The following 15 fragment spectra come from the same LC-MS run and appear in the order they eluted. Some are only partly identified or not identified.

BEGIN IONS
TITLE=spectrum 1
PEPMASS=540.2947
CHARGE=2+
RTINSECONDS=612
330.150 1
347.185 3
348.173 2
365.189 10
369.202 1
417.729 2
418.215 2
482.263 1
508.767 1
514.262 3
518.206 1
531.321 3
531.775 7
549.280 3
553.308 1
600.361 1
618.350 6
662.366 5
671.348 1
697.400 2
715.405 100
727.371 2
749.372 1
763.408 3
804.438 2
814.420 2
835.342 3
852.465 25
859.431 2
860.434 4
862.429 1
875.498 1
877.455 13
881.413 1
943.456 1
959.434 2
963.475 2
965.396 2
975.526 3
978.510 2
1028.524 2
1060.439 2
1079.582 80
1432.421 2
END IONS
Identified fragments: 347.185 b3-H2O | 348.173 b3-NH3 | 365.189 b3 | 417.729 y8-H2O^2+ | 418.215 y8-NH3^2+ | 531.321 y5 | 531.775 prec-NH3^2+ | 549.280 b5 | 618.350 y6 | 697.400 y7-H2O | 715.405 y7 | 804.438 b8 | 852.465 y8 | 1079.582 prec
Rank 1: NLHPSALATR [0.90]
Mods: none
Chemical formula: C46H78N16O14
Protein's organism: Periconia digitata

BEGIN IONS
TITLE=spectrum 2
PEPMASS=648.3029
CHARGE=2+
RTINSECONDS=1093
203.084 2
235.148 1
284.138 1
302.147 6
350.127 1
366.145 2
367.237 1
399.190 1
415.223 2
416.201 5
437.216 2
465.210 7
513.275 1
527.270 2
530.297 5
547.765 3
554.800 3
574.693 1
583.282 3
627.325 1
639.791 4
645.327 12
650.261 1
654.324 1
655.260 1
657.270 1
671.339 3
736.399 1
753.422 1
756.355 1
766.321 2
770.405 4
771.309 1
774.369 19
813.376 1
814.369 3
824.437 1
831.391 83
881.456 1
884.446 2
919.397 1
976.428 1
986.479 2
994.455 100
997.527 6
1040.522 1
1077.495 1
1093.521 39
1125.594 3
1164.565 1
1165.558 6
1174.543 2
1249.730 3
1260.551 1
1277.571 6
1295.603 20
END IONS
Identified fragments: no ion series assigned
Rank 1: unidentified

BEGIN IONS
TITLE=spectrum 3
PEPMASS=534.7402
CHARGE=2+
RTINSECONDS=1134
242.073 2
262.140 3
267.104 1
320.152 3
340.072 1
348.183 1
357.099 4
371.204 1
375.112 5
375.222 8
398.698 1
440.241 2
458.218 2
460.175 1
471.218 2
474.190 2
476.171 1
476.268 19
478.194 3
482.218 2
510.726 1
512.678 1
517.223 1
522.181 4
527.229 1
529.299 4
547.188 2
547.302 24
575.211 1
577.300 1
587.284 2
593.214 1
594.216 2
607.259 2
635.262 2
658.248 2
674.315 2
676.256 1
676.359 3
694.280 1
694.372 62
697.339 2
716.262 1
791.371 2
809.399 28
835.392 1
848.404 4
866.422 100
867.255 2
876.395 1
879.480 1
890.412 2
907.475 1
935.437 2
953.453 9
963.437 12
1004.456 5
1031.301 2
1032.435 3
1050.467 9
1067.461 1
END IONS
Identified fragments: 242.073 b3-H2O | 460.175 b5-H2O | 478.194 b5 | 809.399 y7 | 848.404 y8-H2O | 866.422 y8 | 935.437 y9-H2O | 953.453 y9
Rank 1: DSGAFEDISK [0.40]

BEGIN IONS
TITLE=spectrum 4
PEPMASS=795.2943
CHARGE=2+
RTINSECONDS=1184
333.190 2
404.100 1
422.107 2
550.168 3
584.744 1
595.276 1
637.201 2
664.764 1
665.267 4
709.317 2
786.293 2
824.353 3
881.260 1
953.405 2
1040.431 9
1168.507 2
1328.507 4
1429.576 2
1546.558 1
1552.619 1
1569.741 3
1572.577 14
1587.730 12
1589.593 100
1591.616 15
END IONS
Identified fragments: 333.190 y2 | 404.100 b3-H2O | 422.107 b3 | 550.168 b4 | 584.744 y9^2+ | 595.276 y4 | 637.201 b5 | 664.764 y10^2+ | 709.317 y5 | 786.293 prec-H2O^2+ | 824.353 y6 | 881.260 b7 | 953.405 y7 | 1040.431 y8 | 1168.507 y9 | 1328.507 y10 | 1429.576 y11 | 1589.593 prec
Rank 1: C(cam)TC(cam)QSEDNFDWK [0.99]
Mods: carbamidomethylation on C1 and carbamidomethylation on C3
Chemical formula: C65H92N18O25S2
Protein's organism: Periconia digitata

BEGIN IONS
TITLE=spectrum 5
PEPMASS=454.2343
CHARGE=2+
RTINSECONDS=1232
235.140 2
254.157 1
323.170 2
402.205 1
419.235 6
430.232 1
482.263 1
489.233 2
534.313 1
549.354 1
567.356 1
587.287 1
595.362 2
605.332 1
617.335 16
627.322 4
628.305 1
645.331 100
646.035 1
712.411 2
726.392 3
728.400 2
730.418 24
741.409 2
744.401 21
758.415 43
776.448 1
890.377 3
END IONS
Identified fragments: no ion series assigned
Rank 1: not identified

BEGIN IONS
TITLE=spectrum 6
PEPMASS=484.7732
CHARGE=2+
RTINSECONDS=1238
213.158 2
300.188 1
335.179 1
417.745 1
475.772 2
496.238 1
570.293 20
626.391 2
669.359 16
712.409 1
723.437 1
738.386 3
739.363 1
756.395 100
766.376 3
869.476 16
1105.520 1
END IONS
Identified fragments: no ion series assigned
Rank 1: no peptide assigned

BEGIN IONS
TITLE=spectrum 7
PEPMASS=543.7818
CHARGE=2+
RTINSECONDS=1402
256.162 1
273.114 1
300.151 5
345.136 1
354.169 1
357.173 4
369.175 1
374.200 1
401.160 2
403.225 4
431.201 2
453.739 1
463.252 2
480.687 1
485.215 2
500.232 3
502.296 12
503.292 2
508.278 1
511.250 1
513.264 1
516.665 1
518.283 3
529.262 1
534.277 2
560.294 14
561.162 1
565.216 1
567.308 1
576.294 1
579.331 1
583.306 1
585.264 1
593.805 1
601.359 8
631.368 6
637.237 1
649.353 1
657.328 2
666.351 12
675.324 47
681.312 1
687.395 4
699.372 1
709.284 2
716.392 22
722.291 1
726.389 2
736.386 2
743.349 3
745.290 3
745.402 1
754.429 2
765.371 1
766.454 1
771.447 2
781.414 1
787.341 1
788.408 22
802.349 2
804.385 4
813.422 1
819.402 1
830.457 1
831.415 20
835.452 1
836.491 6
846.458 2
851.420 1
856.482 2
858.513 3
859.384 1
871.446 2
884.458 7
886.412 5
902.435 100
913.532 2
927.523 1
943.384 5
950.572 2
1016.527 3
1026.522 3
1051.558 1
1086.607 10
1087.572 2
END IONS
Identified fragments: 256.162 b3 | 273.114 y2-NH3 | 300.151 int. IAD | 403.225 y3 | 502.296 y4 | 508.278 y9^2+ | 601.359 y5 | 666.351 b7-H2O | 699.372 y6-NH3 | 716.392 y6 | 813.422 y7-H2O | 831.415 y7 | 884.458 y8-H2O | 902.435 y8
Rank 1: AIADDVVIDR [0.80]

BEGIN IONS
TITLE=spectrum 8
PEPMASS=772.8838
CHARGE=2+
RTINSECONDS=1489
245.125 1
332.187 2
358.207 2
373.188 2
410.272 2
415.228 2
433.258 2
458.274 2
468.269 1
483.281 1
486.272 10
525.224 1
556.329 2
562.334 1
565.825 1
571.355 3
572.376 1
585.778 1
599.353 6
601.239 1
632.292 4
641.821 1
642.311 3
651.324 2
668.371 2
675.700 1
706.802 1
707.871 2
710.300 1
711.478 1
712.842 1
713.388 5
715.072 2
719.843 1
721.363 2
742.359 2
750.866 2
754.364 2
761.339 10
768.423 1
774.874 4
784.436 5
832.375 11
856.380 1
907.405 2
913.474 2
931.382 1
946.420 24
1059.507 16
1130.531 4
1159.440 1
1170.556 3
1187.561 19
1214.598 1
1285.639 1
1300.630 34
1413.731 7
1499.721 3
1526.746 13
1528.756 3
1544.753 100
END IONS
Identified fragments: 358.207 y3 | 373.188 b3 | 458.274 a4 | 486.272 b4 | 641.821 y12-H2O^2+ | 642.311 y12-NH3^2+ | 1059.507 y10 | 1187.561 b11 | 1413.731 y13
Rank 1: MLQIDGADPVFNPK [0.55]

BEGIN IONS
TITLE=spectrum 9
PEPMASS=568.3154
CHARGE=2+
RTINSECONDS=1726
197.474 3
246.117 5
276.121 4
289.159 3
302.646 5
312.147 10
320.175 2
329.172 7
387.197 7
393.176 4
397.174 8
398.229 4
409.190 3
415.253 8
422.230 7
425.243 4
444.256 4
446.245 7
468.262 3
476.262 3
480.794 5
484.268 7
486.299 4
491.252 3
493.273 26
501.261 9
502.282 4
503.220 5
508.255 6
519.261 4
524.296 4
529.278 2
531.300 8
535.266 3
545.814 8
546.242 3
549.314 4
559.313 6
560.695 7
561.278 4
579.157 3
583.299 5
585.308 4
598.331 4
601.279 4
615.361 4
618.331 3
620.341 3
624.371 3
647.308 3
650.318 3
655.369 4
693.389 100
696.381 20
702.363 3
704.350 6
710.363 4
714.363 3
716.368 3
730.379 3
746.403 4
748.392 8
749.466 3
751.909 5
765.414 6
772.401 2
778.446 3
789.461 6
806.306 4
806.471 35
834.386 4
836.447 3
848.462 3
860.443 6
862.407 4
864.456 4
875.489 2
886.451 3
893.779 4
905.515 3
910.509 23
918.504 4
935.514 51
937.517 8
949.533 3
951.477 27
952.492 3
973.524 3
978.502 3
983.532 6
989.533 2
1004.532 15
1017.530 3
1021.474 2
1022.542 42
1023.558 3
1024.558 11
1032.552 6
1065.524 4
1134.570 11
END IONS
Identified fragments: 425.243 b4-H2O | 468.262 y8^2+ | 493.273 y4 | 559.313 prec-H2O^2+ | 693.389 y6 | 696.381 b7-H2O | 806.471 y7 | 935.514 y8 | 989.533 b9 | 1004.532 y9-H2O | 1022.542 y9
Rank 1: LSEISIAFQK [0.90]
Mods: none
Chemical formula: C52H86N12O16
Protein's organism: Periconia digitata

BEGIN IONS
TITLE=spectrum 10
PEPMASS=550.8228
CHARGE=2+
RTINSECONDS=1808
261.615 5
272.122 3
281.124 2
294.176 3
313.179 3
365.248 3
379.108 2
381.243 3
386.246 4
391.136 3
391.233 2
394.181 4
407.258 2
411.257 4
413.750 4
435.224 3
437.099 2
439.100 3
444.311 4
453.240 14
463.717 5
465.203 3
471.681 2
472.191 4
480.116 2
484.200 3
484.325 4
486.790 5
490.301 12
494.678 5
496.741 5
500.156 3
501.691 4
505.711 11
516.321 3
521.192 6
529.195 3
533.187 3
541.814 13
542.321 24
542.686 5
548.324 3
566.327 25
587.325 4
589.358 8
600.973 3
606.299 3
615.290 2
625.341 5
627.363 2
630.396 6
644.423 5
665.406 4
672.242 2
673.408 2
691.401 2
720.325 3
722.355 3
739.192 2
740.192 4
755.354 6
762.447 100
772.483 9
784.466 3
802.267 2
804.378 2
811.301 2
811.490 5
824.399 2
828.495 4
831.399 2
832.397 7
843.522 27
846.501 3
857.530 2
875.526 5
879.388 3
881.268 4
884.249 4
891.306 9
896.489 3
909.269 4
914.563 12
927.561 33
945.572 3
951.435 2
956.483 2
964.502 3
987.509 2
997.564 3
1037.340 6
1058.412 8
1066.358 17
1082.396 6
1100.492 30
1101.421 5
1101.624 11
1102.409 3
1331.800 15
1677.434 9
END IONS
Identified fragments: 413.750 y8-NH3^2+ | 444.311 y4 | 541.814 prec-H2O^2+ | 644.423 y6 | 772.483 y7 | 843.522 y8 | 914.563 y9
Rank 1: WAAQTVLALK [0.75]

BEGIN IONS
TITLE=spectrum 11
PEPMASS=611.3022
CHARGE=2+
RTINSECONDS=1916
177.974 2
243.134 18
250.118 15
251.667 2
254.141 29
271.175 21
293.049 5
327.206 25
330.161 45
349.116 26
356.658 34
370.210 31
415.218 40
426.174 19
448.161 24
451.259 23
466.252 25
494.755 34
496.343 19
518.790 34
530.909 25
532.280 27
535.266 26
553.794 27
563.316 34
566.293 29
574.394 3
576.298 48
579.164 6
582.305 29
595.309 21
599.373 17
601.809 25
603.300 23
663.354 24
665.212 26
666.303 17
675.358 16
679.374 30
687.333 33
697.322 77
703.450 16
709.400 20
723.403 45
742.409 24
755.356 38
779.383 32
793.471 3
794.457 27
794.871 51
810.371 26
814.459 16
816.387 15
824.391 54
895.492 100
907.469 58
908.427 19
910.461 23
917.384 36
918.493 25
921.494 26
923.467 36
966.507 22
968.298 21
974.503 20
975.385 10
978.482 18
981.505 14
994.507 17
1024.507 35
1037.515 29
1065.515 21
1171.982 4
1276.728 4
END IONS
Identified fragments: no ion series assigned
Rank 1: unidentified

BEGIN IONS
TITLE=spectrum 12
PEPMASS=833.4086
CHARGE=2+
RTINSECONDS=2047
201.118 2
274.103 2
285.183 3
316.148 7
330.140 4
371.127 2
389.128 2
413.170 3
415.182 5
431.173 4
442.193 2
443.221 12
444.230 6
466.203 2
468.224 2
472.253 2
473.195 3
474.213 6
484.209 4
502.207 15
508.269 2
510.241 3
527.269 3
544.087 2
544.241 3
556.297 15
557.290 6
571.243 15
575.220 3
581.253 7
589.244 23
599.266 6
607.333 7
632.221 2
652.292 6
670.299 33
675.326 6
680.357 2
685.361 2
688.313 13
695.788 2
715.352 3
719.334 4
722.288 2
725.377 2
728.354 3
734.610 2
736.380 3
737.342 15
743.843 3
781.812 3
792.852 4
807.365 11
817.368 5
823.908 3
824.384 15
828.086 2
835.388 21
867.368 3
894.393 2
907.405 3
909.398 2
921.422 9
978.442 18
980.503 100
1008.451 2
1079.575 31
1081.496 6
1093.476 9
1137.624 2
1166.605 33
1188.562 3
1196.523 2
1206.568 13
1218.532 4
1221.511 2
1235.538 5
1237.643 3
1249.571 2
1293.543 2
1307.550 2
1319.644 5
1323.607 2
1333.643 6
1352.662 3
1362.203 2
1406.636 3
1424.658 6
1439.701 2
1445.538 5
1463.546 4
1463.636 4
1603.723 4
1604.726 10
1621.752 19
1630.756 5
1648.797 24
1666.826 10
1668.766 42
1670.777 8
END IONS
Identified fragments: no ion series assigned
Rank 1: none found

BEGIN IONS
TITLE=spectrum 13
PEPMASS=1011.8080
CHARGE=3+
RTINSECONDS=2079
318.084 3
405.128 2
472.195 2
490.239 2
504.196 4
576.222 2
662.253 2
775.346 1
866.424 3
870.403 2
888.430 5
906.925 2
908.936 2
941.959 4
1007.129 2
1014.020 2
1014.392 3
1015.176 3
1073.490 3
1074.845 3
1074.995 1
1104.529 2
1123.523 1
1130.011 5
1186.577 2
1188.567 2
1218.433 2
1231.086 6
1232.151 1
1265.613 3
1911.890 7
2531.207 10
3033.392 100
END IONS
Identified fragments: 405.128 b4 | 504.196 b5 | 662.253 b7 | 775.346 b8 | 870.403 b9-H2O | 888.430 b9 | 908.936 y17^2+ | 1073.490 y20^2+ | 1123.523 y10 | 1186.577 y22^2+ | 1265.613 y24^2+ | 3033.392 prec
Rank 1: SDDSVASLIDVDSPHVSSVPSDFESQSVK [0.90]
Mods: none
Chemical formula: C128H201N33O52
Protein's organism: Periconia digitata

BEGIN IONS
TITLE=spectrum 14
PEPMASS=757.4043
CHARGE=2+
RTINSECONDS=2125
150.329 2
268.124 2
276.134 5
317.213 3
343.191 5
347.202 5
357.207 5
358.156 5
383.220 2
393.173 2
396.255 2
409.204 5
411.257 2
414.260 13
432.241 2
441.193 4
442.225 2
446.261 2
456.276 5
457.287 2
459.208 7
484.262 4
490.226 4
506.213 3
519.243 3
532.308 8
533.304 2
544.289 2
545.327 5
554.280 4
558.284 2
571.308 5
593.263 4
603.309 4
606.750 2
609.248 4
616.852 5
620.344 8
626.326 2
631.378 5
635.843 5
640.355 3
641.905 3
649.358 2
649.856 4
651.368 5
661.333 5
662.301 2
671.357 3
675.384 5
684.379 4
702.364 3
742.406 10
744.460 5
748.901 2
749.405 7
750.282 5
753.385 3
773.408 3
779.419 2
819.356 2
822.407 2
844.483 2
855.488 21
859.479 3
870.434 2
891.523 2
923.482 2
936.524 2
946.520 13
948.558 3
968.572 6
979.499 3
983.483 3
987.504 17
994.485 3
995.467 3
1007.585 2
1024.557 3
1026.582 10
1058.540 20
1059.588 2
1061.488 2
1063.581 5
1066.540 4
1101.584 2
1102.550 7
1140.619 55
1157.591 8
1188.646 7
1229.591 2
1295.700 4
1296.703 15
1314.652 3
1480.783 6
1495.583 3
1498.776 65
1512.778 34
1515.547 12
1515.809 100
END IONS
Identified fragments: 357.207 b4 | 456.276 b5 | 603.309 y5 | 635.843 y12^2+ | 671.357 y13^2+ | 684.379 y6-H2O | 702.364 y6 | 748.901 prec-NH3^2+ | 987.504 y9 | 1058.540 y10 | 1157.591 y11
Rank 1: TAALVAGDLVDVVDR [0.45]

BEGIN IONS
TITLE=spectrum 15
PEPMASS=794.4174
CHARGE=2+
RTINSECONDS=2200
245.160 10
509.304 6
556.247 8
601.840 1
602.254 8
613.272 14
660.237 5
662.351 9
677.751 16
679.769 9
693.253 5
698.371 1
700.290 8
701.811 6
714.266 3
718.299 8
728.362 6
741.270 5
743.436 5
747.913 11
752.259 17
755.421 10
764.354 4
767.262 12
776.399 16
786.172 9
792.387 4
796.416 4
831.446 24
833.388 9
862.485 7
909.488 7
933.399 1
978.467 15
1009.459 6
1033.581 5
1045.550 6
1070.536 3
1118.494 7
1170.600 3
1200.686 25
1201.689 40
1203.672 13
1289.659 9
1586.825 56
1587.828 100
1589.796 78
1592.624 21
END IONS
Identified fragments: 556.247 b6 | 613.272 b7 | 862.485 y8 | 1170.600 b12 | 1200.686 y12 | 1587.828 prec
Rank 1: GIGC(cam)PAGLSILMVSGR [0.40]; else VGGKEGLGMWLRER [0.20]
More than one sequence is compatible with the scan.

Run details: The biological material was derived from Periconia digitata. The peptides result from digestion with trypsin. Recorded on timsTOF Pro.